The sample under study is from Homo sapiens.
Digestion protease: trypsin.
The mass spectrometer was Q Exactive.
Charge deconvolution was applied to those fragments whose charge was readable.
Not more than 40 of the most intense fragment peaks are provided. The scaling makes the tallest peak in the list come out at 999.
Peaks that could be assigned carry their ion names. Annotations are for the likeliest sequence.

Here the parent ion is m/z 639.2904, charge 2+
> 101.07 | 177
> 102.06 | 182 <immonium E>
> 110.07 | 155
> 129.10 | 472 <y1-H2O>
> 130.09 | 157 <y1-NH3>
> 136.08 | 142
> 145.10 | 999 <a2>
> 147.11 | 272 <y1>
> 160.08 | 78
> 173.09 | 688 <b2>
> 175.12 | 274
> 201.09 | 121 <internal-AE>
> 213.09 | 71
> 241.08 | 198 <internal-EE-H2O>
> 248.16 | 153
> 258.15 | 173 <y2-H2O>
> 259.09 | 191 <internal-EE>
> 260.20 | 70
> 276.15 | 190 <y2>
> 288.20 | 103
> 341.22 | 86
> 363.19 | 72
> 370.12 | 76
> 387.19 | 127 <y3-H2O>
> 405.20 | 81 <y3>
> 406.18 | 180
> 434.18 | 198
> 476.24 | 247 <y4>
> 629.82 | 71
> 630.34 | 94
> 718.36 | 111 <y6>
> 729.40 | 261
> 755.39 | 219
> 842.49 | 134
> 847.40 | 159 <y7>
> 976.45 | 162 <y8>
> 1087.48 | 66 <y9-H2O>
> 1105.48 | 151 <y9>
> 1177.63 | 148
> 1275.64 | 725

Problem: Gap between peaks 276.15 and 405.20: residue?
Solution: A gap of 129.05 fits glutamate (E), residue mass 129.04.

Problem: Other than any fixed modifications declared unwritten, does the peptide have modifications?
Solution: No reportable modification.

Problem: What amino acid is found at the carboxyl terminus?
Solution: K, that is, lysine.

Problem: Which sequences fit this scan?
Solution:
* TAEEEELAEEK [99%]